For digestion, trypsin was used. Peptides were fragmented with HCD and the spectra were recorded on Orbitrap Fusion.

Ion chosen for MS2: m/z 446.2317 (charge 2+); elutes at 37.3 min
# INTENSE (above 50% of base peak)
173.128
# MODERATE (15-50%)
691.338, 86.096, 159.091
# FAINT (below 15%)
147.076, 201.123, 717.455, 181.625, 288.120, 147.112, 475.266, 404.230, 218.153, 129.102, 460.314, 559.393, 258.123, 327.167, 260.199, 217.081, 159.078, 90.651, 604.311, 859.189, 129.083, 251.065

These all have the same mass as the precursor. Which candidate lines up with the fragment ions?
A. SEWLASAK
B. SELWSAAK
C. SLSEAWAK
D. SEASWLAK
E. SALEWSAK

C - SLSEAWAK.

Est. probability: 99%
Ion assignments: 173.128 = a2 | 691.338 = y6 | 86.096 = imm L/I | 159.091 = imm W | 201.123 = b2 | 288.120 = SEA internal | 147.112 = y1 | 475.266 = y4 | 404.230 = y3 | 218.153 = y2 | 129.102 = y1-H2O | 258.123 = AW internal | 217.081 = SE internal | 604.311 = y5